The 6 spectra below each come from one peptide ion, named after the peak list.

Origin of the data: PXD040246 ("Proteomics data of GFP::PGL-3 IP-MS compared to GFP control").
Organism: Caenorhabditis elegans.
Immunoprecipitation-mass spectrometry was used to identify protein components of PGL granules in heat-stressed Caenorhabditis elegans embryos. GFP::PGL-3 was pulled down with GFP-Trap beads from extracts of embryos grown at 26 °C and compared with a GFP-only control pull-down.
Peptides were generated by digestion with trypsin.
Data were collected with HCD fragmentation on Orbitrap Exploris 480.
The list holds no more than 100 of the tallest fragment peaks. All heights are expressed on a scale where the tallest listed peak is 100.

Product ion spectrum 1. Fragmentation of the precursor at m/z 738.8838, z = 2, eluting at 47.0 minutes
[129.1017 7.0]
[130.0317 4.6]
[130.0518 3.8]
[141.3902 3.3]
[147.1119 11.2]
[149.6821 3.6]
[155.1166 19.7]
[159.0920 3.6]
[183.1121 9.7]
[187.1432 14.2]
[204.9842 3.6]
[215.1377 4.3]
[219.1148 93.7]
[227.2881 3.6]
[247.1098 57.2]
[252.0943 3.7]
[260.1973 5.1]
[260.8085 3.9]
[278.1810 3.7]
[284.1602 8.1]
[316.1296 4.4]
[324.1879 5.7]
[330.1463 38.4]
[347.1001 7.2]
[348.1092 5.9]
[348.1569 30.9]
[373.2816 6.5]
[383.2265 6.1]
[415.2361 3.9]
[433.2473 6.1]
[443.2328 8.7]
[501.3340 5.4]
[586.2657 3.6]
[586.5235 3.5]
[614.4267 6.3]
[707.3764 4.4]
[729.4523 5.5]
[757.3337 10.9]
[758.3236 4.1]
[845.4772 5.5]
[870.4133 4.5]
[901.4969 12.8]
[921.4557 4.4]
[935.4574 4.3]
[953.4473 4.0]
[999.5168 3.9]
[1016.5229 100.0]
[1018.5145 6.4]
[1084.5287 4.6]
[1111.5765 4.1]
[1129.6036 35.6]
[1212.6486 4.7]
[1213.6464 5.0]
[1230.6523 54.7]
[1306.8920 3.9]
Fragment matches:
| m/z | ion |
|---|---|
| 147.1119 | y1+ +K |
| 260.1973 | y2+ +L |
| 373.2816 | y3+ +L |
| 501.3340 | y4+ +Q |
| 614.4267 | y5+ +L |
| 729.4523 | y6+ +D |
| 901.4969 | y8+ +GD |
| 1016.5229 | y9+ +N[Deamidated] |
| 1129.6036 | y10+ +I |
| 1230.6523 | y11+ +T |
| 247.1098 | b2+ +M[Oxidation]V |
| 348.1569 | b3+ +T |
| 129.1017 | y1-H2O+ |
| 1212.6486 | y11-H2O+ |
| 183.1121 | b2-CH4SO+ |
| 284.1602 | b3-CH4SO+ |
| 330.1463 | b3-H2O+ |
| 443.2328 | b4-H2O+ |
| 219.1148 | a2+ |
| 187.1432 | int. TI-CO |
| 215.1377 | int. TI |
| 1213.6464 | y11-H2O+ isotope |
Best hit: M[Oxidation]VTIN[Deamidated]GDDLQLLK
Confidence: high, 99%
Calculated monoisotopic mass: 1475.7541 Da
Explained intensity: 76%
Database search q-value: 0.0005
Protein's organism: Caenorhabditis elegans
Residues whose order the peaks leave open: M1-V2, G6-D7

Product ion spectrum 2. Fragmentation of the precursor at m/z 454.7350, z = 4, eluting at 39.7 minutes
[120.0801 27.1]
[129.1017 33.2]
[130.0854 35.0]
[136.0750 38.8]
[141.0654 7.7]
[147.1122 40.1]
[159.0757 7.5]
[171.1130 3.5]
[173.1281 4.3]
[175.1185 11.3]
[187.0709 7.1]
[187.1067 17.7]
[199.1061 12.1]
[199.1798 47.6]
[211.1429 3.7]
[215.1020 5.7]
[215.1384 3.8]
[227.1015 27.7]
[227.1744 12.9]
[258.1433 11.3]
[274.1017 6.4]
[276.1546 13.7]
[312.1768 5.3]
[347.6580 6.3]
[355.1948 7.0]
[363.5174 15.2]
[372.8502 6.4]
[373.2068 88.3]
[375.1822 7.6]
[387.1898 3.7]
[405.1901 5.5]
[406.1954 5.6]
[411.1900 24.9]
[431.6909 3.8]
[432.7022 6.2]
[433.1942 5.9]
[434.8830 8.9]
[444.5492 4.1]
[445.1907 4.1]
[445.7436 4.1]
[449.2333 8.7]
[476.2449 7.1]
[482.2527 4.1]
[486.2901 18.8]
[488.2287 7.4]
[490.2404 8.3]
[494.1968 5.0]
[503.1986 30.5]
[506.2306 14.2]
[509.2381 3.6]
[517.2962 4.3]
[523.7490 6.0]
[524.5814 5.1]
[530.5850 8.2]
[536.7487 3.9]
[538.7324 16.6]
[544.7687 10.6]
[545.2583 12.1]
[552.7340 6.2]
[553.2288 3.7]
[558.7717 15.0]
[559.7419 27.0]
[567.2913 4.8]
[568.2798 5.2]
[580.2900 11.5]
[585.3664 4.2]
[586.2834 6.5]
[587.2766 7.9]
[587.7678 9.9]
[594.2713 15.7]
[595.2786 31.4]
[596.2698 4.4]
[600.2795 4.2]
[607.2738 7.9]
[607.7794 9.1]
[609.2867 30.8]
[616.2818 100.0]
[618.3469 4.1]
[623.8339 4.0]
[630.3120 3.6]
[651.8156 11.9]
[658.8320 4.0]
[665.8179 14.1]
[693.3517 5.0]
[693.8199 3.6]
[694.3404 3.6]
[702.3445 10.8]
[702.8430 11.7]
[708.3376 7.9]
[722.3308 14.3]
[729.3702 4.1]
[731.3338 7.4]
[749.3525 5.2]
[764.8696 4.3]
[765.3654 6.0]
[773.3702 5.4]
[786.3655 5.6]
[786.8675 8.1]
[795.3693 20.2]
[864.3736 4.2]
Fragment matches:
| m/z | ion |
|---|---|
| 147.1122 | y1+ +K |
| 276.1546 | y2+ +E |
| 373.2068 | y3+ +P |
| 187.1067 | y3++ |
| 486.2901 | y4+ +I |
| 509.2381 | y9++ |
| 558.7717 | y10++ +V |
| 372.8502 | y10+++ |
| 609.2867 | y11++ +T |
| 658.8320 | y12++ +V |
| 702.3445 | y13++ +S |
| 795.3693 | y15++ +GE |
| 530.5850 | y15+++ |
| 568.2798 | y16+++ +I |
| 227.1744 | b2+ +II |
| 616.2818 | b12++ |
| 665.8179 | b13++ +V |
| 129.1017 | y1-H2O+ |
| 130.0854 | y1-NH3+ |
| 258.1433 | y2-H2O+ |
| 355.1948 | y3-H2O+ |
| 786.3655 | y15-H2O++ |
| 786.8675 | y15-NH3++ |
| 607.2738 | b12-H2O++ |
| 199.1798 | a2+ |
| 159.0757 | int. GE-CO |
| 171.1130 | int. IG |
| 187.0709 | int. GE |
| 199.1061 | int. PE-CO |
| 211.1429 | int. IP |
| 227.1015 | int. PE |
| 274.1017 | int. GES |
| 607.7794 | b12-H2O++ isotope |
| 702.8430 | y13++ isotope |
Best hit: IIGESVTVAAHDVIPEK and a calcium ion in place of two protons (+37.947 Da), position not fixed by the fragments
Confidence: fairly high, 90%
Protein's organism: Caenorhabditis elegans

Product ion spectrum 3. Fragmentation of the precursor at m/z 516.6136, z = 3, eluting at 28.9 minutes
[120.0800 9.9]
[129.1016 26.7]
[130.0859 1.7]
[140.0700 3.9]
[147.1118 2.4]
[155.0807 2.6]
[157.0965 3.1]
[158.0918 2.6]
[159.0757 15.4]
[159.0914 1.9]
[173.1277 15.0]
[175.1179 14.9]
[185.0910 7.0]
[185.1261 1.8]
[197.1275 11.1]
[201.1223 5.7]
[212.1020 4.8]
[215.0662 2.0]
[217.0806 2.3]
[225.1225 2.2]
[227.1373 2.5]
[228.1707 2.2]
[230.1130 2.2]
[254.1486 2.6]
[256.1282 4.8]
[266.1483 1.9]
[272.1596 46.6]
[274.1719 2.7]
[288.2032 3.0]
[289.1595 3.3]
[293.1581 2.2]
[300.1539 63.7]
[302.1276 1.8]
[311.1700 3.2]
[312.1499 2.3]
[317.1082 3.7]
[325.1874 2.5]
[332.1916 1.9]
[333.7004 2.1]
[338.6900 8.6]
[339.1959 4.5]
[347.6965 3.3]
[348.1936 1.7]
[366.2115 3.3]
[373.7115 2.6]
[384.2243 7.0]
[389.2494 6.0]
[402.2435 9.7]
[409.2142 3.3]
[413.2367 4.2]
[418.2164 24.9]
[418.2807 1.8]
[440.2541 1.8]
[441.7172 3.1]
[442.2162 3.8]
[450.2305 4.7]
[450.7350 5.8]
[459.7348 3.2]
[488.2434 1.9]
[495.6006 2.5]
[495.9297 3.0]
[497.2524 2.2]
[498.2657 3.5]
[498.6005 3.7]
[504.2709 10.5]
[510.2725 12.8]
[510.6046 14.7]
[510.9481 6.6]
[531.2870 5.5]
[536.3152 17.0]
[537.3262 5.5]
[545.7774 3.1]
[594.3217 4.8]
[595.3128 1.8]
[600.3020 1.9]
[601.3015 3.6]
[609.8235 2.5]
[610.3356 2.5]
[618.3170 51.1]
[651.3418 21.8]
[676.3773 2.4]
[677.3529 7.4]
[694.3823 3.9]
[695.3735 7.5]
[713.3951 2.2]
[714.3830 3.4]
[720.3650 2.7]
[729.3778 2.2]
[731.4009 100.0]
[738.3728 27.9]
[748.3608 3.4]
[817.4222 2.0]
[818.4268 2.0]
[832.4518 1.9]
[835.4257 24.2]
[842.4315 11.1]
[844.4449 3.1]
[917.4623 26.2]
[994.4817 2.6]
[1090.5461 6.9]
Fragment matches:
| m/z | ion |
|---|---|
| 175.1179 | y1+ +R |
| 288.2032 | y2+ +I |
| 389.2494 | y3+ +T |
| 536.3152 | y4+ +F |
| 651.3418 | y5+ +D |
| 738.3728 | y6+ +S |
| 835.4257 | y7+ +P |
| 418.2164 | y7++ |
| 497.2524 | y9++ +GT |
| 1090.5461 | y10+ +P |
| 545.7774 | y10++ |
| 609.8235 | y11++ +K |
| 230.1130 | b2+ +QT |
| 158.0918 | y1-NH3+ |
| 720.3650 | y6-H2O+ |
| 817.4222 | y7-H2O+ |
| 409.2142 | y7-H2O++ |
| 459.7348 | y8-H2O++ |
| 488.2434 | y9-H2O++ |
| 212.1020 | b2-H2O+ |
| 311.1700 | b3-H2O+ |
| 312.1499 | b3-NH3+ |
| 594.3217 | b6-NH3+ |
| 694.3823 | b7-H2O+ |
| 695.3735 | b7-NH3+ |
| 347.6965 | b7-H2O++ |
| 994.4817 | b10-NH3+ |
| 510.2725 | p-H2O+++ |
| 510.6046 | p-NH3+++ |
| 256.1282 | int. PGT |
| 384.2243 | int. KPGT |
| 120.0800 | F immonium |
| 818.4268 | y7-H2O+ isotope |
Best hit: QTVKPGTPSDFTIR as its M+1 isotope
Confidence: high, 99%
Calculated monoisotopic mass: 1545.8151 Da
Explained intensity: 31%
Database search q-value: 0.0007
Protein's organism: Caenorhabditis elegans
Residues whose order the peaks leave open: Q1-T2, G6-T7

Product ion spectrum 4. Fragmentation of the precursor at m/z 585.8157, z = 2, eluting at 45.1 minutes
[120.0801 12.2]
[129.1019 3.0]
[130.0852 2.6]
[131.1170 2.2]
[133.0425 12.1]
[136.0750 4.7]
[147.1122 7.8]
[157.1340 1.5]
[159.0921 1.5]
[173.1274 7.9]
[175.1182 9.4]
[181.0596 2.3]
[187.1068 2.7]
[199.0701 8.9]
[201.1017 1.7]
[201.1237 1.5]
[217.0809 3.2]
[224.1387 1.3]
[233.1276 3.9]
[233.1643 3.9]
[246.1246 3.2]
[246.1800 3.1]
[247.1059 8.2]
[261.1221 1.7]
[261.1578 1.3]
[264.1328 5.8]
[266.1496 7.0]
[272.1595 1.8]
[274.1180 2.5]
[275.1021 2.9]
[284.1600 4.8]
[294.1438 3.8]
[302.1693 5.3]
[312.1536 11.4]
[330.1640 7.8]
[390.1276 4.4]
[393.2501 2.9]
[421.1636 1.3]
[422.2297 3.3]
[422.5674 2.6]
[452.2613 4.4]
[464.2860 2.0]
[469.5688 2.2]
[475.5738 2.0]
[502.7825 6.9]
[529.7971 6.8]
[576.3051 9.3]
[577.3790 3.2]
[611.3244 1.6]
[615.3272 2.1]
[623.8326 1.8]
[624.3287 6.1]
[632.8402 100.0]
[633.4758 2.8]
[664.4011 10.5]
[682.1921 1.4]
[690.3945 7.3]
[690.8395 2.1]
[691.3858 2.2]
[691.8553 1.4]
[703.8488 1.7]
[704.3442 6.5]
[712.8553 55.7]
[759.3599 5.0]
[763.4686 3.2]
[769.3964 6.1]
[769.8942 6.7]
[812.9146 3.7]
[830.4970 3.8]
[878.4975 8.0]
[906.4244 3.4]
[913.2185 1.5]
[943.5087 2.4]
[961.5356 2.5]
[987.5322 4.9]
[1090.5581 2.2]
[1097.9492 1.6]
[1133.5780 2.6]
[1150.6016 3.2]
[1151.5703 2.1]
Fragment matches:
| m/z | ion |
|---|---|
| 147.1122 | y1+ +K |
| 246.1800 | y2+ +V |
| 393.2501 | y3+ +F |
| 464.2860 | y4+ +A |
| 664.4011 | y6+ +SL |
| 763.4686 | y7+ +V |
| 878.4975 | y8+ +D |
| 129.1019 | y1-H2O+ |
| 130.0852 | y1-NH3+ |
| 274.1180 | b2-H2O+ |
| 275.1021 | b2-NH3+ |
| 390.1276 | b3-NH3+ |
| 759.3599 | b7-H2O+ |
| 906.4244 | b8-H2O+ |
| 264.1328 | a2+ |
| 576.3051 | p-H2O++ |
| 120.0801 | F immonium |
| 136.0750 | Y immonium |
Best hit: QYDVSLAFVK as its M+1 isotope
Confidence: high, 99%
Calculated monoisotopic mass: 1168.6128 Da
Explained intensity: 19%
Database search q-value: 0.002
Protein's organism: Caenorhabditis elegans
Residues whose order the peaks leave open: Q1-Y2, S5-L6

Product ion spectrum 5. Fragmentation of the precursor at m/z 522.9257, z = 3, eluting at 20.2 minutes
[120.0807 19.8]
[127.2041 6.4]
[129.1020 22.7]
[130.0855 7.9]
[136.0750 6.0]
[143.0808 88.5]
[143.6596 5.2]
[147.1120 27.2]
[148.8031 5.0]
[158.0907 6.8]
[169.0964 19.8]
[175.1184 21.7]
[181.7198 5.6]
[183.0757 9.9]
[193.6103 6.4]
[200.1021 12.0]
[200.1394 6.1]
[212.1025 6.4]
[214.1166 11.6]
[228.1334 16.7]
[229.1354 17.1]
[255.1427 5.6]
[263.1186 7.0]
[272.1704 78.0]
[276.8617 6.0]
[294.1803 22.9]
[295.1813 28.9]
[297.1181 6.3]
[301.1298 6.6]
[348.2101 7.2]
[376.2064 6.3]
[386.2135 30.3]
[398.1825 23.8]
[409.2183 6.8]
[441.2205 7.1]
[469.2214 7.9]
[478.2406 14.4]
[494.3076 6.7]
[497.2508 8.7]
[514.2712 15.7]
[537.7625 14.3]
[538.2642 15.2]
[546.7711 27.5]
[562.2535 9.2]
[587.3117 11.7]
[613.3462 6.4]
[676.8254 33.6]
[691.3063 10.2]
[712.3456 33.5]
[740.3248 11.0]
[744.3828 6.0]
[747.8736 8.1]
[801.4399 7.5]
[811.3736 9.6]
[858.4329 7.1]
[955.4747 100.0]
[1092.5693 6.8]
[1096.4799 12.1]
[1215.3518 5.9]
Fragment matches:
| m/z | ion |
|---|---|
| 175.1184 | y1+ +R |
| 386.2135 | y3+ +PN |
| 193.6103 | y3++ |
| 514.2712 | y4+ +Q |
| 613.3462 | y5+ +V |
| 744.3828 | y6+ +M |
| 955.4747 | y8+ +PN |
| 478.2406 | y8++ |
| 546.7711 | y9++ +H |
| 676.8254 | y11++ +PY |
| 712.3456 | y12++ +A |
| 143.0808 | b2+ +AA |
| 214.1166 | b3+ +A |
| 158.0907 | y1-NH3+ |
| 497.2508 | y4-NH3+ |
| 169.0964 | int. AP |
| 200.1394 | int. VQ-CO |
| 212.1025 | int. PN |
| 228.1334 | int. VQ |
| 301.1298 | int. YH |
| 398.1825 | int. PYH |
| 469.2214 | int. APYH |
| 136.0750 | Y immonium |
Best hit: AAAPYHPNMVQPNR as its M+1 isotope
Confidence: high, 98%
Calculated monoisotopic mass: 1564.7569 Da
Explained intensity: 53%
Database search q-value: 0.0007
Protein's organism: Caenorhabditis elegans
Residues whose order the peaks leave open: P4-Y5, P7-N8, P12-N13

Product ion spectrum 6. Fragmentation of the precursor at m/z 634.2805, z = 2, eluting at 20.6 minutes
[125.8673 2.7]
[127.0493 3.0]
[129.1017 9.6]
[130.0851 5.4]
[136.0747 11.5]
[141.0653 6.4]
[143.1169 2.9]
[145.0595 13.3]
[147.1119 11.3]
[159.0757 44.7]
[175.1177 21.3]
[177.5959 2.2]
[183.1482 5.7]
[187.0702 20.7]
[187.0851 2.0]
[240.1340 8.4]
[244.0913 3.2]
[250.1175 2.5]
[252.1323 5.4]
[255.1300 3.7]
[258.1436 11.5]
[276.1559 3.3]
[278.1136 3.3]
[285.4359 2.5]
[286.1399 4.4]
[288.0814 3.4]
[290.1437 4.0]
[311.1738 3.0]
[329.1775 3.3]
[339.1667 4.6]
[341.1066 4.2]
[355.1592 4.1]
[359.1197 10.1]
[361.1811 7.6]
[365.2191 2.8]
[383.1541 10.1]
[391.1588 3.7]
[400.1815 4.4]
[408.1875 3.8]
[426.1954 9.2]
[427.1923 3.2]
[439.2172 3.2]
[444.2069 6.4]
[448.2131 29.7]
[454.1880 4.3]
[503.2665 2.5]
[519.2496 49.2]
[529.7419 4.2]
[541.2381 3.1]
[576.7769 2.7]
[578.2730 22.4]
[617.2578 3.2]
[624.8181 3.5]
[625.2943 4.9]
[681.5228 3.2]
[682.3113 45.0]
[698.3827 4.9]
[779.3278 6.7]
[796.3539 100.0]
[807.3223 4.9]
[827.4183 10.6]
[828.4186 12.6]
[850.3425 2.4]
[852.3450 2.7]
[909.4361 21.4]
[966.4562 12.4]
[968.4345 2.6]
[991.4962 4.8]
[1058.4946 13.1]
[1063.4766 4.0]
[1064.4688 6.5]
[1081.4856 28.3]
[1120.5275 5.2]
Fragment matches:
| m/z | ion |
|---|---|
| 175.1177 | y1+ +R |
| 290.1437 | y2+ +D |
| 361.1811 | y3+ +A |
| 448.2131 | y4+ +S |
| 519.2496 | y5+ +A |
| 682.3113 | y6+ +Y |
| 796.3539 | y7+ +N |
| 909.4361 | y8+ +I |
| 966.4562 | y9+ +G |
| 1081.4856 | y10+ +N[Deamidated] |
| 187.0702 | b2+ +DA |
| 359.1197 | b4+ +N[Deamidated]G |
| 779.3278 | y7-NH3+ |
| 1063.4766 | y10-H2O+ |
| 341.1066 | b4-H2O+ |
| 454.1880 | b5-H2O+ |
| 159.0757 | a2+ |
| 244.0913 | int. AN[Deamidated]G |
| 250.1175 | int. NY-CO |
| 278.1136 | int. NY |
| 286.1399 | int. N[Deamidated]GI |
| 400.1815 | int. N[Deamidated]GIN |
| 136.0747 | Y immonium |
Best hit: DAN[Deamidated]GINYASADR
Confidence: high, 99%
Calculated monoisotopic mass: 1266.5477 Da
Explained intensity: 61%
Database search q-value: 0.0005
Protein's organism: Caenorhabditis elegans
Residues whose order the peaks leave open: D1-A2